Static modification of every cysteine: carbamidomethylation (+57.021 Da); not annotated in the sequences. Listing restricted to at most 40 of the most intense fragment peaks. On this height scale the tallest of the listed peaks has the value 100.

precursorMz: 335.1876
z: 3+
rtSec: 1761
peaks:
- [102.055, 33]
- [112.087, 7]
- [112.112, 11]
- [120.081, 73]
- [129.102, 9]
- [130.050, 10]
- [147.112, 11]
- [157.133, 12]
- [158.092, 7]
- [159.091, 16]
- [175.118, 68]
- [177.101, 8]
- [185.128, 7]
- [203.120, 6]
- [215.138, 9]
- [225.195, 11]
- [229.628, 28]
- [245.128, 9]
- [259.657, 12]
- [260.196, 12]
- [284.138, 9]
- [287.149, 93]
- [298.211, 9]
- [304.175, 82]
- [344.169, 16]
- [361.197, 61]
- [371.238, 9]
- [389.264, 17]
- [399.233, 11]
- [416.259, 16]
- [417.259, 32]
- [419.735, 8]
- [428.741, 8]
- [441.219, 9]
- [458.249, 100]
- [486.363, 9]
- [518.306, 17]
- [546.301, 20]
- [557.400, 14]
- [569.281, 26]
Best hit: FRLEPWR (near certain)
Mods: none | Mass error: +1.0 ppm | Backbone bonds with an ion: 6 of 6 | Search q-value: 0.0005 | Observed mass: 1002.541 Da | Order taken from the database: none
Labelled peaks: 458.249: y3, 287.149: b2-NH3, 304.175: b2, 120.081: immonium F, 175.118: y1, 361.197: y2, 102.055: immonium E, 417.259: b3, 229.628: y3++, 569.281: y4-H2O, 546.301: b4, 518.306: a4, 389.264: a3, 344.169: y2-NH3, 159.091: immonium W, 399.233: internal RLE, 441.219: y3-NH3, 284.138: internal PW, 419.735: y6-H2O++, 428.741: y6++, 158.092: y1-NH3, 112.087: immonium R-NH3

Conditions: Recorded for this sample: organism: Homo sapiens; material: ancient dental calculus; protein fraction: insoluble (GuHCl). Proteins were cut into peptides with trypsin.